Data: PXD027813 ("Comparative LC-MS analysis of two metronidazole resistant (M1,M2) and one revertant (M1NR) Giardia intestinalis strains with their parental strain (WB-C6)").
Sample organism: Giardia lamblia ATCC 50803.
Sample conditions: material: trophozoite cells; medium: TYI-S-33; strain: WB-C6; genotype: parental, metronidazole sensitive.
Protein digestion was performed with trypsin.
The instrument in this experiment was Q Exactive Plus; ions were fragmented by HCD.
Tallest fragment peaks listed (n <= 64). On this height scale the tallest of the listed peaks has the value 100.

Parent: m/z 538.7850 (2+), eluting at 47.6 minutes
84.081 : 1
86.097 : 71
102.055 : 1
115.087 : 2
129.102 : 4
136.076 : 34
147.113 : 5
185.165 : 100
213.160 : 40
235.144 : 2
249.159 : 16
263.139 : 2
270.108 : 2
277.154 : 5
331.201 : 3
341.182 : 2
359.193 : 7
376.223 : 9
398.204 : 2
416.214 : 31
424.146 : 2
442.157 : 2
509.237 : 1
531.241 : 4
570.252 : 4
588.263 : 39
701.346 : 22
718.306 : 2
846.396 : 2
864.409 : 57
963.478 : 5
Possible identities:
#1 LVYLGDGPDK 0.99
Intensity explained: 97%
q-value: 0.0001
From protein: Ribosomal protein L14 (GL50803_0014091, A8B4F8)
Protein positions: 12-21
Measured neutral mass: 1075.555 Da
Order not shown by the fragments: P8-D9
Peaks accounted for: a2 (185.165), imm L/I (86.097), y8 (864.409), b2 (213.160), y6 (588.263), imm Y (136.076), y4 (416.214), y7 (701.346), int YL-CO (249.159), b3 (376.223), y3 (359.193), int YL (277.154), y1 (147.113), y9 (963.478), y6-H2O (570.252), y5 (531.241), y1-H2O (129.102), y8-H2O (846.396), int VY (263.139), int DGP (270.108), int VY-CO (235.144), y4-H2O (398.204), y3-H2O (341.182), imm K-NH3 (84.081)